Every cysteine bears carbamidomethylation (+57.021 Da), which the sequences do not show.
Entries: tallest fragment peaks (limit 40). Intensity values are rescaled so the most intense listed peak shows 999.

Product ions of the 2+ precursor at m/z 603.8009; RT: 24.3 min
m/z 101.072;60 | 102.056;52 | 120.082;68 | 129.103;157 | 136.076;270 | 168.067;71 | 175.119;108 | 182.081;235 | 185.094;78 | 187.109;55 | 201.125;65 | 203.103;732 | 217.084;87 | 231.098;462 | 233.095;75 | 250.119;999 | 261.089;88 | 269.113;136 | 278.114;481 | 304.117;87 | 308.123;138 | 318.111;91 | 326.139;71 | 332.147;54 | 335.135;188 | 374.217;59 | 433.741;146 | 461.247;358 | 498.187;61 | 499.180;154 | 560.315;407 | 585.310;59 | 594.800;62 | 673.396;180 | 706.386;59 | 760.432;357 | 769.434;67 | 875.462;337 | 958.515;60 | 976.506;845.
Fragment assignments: 175.119 = y1 +R, 374.217 = y3 +AQ, 461.247 = y4 +S, 560.315 = y5 +V, 673.396 = y6 +L, 760.432 = y7 +S, 875.462 = y8 +D, 976.506 = y9 +T, 231.098 = b2 +TE, 332.147 = b3 +T, 203.103 = a2, 594.800 = precursor-H2O^2, 187.109 = int. VS, 201.125 = int. SL, 217.084 = int. TD, 304.117 = int. TDS, 101.072 = imm(Q), 102.056 = imm(E)
Call: TETDSLVSAQR (confident, 99%)
Elemental formula: C48H83N15O21; Calculated mass: 1205.5888 Da; Precursor error: -1.3 ppm; Matched intensity: 54%; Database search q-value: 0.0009; Protein: Segment polarity protein dishevelled homolog DVL-3 (DVL3, Q92997); Observed mass: 1205.587 Da; Peptide ends: one end was not made by the enzyme

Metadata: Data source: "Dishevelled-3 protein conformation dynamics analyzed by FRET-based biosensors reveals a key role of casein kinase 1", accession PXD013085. Sampled organism(s): Homo sapiens. Conditions of this sample: strain: HEK293; material: immunoprecipitated FLAG-DVL3 gel band from cells; genotype: FLAG-DVL3 overexpression; extract: in-gel trypsin/chymotrypsin digest, unenriched; method: nanoLC-MS/MS DDA HCD, 65 min gradient. Peptides were generated by digestion with trypsin. Acquired with HCD fragmentation.